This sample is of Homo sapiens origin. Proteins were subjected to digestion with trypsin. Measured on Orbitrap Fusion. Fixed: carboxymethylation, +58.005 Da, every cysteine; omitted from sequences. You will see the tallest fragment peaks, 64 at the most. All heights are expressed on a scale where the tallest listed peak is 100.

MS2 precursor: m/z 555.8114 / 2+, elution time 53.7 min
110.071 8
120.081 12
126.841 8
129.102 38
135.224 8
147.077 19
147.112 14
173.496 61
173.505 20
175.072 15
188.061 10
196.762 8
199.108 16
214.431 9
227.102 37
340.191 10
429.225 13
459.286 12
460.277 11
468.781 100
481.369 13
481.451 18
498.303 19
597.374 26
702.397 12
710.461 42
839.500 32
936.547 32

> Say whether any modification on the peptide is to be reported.
None.

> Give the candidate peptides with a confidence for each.
SSPELVTHLK - firm, 99%

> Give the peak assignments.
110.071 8 imm H
120.081 12 ?
126.841 8 ?
129.102 38 y1-H2O
135.224 8 ?
147.077 19 a2
147.112 14 y1
173.496 61 ?
173.505 20 ?
175.072 15 b2
188.061 10 ?
196.762 8 ?
199.108 16 internal-PE-CO
214.431 9 ?
227.102 37 internal-PE
340.191 10 ?
429.225 13 ?
459.286 12 ?
460.277 11 ?
468.781 100 y8²⁺
481.369 13 ?
481.451 18 ?
498.303 19 y4
597.374 26 y5
702.397 12 ?
710.461 42 y6
839.500 32 y7
936.547 32 y8